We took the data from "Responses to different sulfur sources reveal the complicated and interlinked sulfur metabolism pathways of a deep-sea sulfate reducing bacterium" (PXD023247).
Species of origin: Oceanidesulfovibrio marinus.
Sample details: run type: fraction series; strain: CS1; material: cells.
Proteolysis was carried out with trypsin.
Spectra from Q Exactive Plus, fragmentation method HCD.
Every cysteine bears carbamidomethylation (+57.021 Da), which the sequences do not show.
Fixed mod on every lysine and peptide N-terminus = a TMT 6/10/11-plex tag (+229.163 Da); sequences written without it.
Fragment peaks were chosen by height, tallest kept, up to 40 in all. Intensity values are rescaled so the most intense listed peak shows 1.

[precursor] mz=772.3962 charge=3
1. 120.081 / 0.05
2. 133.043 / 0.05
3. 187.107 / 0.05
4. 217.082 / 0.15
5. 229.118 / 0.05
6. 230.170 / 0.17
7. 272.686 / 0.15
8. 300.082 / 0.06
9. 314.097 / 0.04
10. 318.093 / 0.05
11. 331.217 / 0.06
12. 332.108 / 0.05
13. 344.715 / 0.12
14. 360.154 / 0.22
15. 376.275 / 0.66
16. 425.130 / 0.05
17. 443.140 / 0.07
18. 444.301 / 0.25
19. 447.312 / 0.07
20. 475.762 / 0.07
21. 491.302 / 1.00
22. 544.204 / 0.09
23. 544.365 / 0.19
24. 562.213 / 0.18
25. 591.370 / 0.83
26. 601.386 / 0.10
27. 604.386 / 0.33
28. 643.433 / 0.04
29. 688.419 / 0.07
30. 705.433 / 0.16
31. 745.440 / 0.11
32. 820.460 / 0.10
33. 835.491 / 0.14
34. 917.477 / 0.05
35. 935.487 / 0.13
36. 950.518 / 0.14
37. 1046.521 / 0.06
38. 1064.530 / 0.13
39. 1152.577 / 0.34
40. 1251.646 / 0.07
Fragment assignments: Imm-F 120.081; int DT 217.082; int VE 229.118; whole tag 230.170; int DSD-H2O 300.082; int DDT-H2O 314.097; int DSD 318.093; b1 331.217; int DDT 332.108; int PFD 360.154; y1 376.275; b2 444.301; y2 491.302; int PFDSD 562.213; b3 591.370; y3 604.386; b4 688.419; y4 705.433; y5 820.460; b5 835.491; y6-H2O 917.477; y6 935.487; b6 950.518; y7-H2O 1046.521; y7 1064.530; b8 1152.577; b9 1251.646
Peptide call: TIFPFDSDVEDDTIDK
Assignment confidence: 99%
Chemical formula: C98[13C]8H161N19[15N]2O36
Mass error: +2.0 ppm
Matched intensity: 83%
Cleavages seen: 14 of 15
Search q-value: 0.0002
Source protein: Bacterioferritin (DQK91_16975, A0A6P1ZEG7)
Organism: Oceanidesulfovibrio marinus
Measured neutral mass: 2314.167 Da
Residues whose order the peaks leave open: S7-D8